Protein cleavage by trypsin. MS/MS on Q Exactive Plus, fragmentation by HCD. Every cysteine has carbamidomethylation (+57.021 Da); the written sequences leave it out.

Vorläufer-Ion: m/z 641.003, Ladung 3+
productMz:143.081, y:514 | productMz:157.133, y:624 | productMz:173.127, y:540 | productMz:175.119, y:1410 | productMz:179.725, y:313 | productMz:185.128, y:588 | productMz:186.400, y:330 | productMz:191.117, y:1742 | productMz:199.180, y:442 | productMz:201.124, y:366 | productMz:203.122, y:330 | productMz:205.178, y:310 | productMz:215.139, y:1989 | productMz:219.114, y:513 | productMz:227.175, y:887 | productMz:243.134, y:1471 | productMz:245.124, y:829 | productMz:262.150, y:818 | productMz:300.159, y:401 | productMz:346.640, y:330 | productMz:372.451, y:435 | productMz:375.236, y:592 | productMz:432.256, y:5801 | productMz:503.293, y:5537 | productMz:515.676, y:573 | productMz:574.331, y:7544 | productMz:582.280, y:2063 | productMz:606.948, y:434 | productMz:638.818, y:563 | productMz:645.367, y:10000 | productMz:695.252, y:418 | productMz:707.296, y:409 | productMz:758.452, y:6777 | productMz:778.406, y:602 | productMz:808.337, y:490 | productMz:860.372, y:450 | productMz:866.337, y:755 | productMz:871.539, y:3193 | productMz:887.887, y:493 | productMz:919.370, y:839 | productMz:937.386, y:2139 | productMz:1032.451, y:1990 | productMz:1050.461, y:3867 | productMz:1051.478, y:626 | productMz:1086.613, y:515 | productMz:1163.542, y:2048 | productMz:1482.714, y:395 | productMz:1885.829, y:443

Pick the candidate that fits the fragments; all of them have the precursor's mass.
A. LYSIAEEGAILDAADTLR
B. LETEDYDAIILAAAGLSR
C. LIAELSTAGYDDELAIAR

B, LETEDYDAIILAAAGLSR.

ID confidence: near certain
Matched peaks:
ion	m/z
int AA	143.081
int AI-CO	157.133
int LS-CO	173.127
y1	175.119
int AI	185.128
int II-CO	199.180
int LS	201.124
a2	215.139
int II	227.175
b2	243.134
y2-NH3	245.124
y2	262.150
y3	375.236
y4	432.256
y5	503.293
y6	574.331
y7	645.367
y8	758.452
b7	866.337
y9	871.539
b8-H2O	919.370
b8	937.386
b9-H2O	1032.451
b9	1050.461
b10	1163.542